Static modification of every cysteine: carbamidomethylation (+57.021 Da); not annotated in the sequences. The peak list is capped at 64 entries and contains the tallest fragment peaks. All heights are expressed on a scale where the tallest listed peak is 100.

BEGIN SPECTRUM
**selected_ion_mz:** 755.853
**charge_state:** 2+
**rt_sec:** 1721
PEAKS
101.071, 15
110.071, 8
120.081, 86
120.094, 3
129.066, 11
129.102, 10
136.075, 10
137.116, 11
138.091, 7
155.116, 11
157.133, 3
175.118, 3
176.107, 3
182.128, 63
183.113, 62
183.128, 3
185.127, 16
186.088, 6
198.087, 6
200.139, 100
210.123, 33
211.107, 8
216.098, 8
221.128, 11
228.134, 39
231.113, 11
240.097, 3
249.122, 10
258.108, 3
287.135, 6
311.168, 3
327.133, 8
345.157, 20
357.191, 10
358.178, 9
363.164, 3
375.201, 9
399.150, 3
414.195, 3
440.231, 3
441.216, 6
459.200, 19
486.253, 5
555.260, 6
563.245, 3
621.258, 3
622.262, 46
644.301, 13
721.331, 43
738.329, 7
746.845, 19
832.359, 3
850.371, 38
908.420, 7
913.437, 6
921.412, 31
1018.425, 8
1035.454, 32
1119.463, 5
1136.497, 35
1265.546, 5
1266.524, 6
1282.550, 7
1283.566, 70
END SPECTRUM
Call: QVFTNAEVYNCR[+10.0083]
Est. probability: 99%
Chemical formula: C58[13C]6H97N15[15N]4O21S | Theoretical neutral mass: 1509.6910 Da | Backbone bonds with an ion: 10 of 11 | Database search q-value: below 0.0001 | Protein match: Tyrosine-protein kinase BAZ1B (BAZ1B, Q9UIG0) | Residues: 1410-1421 | Stretches of unproven order: Q1-V2
Marked peaks: a(2) 200.139 | Imm-F 120.081 | y(10) 1283.566 | y(4) 622.262 | y(5) 721.331 | b(2) 228.134 | y(6) 850.371 | y(9) 1136.497 | b(2)-H2O 210.123 | y(8) 1035.454 | y(7) 921.412 | y(2) 345.157 | p-H2O^2 746.845 | y(3) 459.200 | y(1) 185.127 | a(1) 101.071 | b(6)-NH3 644.301 | int. FT-CO 221.128 | int. FT-H2O 231.113 | b(3)-H2O 357.191 | Imm-Y 136.075 | int. FT 249.122 | b(3) 375.201 | b(3)-NH3 358.178 | int. TN 216.098 | y(8)-NH3 1018.425 | b(2)-NH3 211.107 | int. NA 186.088 | int. TN-H2O 198.087 | int. TNA 287.135 | y(10)-H2O 1265.546 | int. FTN 363.164 | int. NAEV 414.195 | y(6)-H2O 832.359

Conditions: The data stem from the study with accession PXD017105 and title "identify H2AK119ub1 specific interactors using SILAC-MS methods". organism=Homo sapiens. The study seeks nuclear proteins that bind specifically to nucleosomes carrying H2A lysine 119 monoubiquitination. Immobilised unmodified H2A or H2AK119ub1 mononucleosomes were incubated with SILAC light or heavy 293T nuclear extracts, and the pull-downs were combined and analysed in forward and label-swapped reverse experiments, each in duplicate. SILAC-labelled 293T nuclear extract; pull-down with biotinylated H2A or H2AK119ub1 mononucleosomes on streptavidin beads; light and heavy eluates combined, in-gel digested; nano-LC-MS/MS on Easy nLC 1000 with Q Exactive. Experimental condition: strain: HEK293T; material: nuclear extract pull-down; extract: mononucleosome pull-down, in-gel digest; bait: H2AK119ub1 mononucleosome and unmodified H2A mononucleosome mixed. Proteolysis was carried out with trypsin. These are HCD spectra acquired on Q Exactive.